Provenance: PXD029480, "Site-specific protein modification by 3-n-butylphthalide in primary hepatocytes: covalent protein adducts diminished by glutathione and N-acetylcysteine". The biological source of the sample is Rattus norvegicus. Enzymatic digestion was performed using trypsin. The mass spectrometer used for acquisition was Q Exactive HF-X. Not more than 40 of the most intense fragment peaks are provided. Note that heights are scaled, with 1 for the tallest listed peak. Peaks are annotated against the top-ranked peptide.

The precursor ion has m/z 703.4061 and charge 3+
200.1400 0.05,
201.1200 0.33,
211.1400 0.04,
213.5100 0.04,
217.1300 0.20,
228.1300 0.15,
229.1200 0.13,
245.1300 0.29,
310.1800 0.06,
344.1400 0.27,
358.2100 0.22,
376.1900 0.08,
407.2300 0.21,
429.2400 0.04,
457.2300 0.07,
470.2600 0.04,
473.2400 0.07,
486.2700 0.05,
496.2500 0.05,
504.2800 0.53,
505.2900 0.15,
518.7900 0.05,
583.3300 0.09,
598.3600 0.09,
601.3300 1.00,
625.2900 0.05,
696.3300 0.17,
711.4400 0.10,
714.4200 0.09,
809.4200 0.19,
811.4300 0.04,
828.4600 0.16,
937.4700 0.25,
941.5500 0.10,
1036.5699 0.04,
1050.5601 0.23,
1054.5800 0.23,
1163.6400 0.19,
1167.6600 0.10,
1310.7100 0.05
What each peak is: y5 = 601.3300, y4 = 504.2800, a2 = 201.1200, b3 = 344.1400, b10 = 1054.5800, y3 = 407.2300, y7 = 828.4600, b2 = 229.1200, b11 = 1167.6600, y8 = 941.5500, y6 = 714.4200, b4 = 457.2300, y2 = 310.1800, b10-H2O++ = 518.7900, y4-H2O = 486.2700, b10-H2O = 1036.5699, y7-NH3 = 811.4300, internal-PITTG = 470.2600
Assignment: DLDIKPITTGIINLPPPYK (prob. 99%)
Mods: none; Chemical formula: C99H162N22O28; Calculated monoisotopic mass: 2107.1929 Da; Mass error: +1.7 ppm; Intensity explained: 56%; Bond coverage: 11 of 18; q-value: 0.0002; Measured neutral mass: 2107.196 Da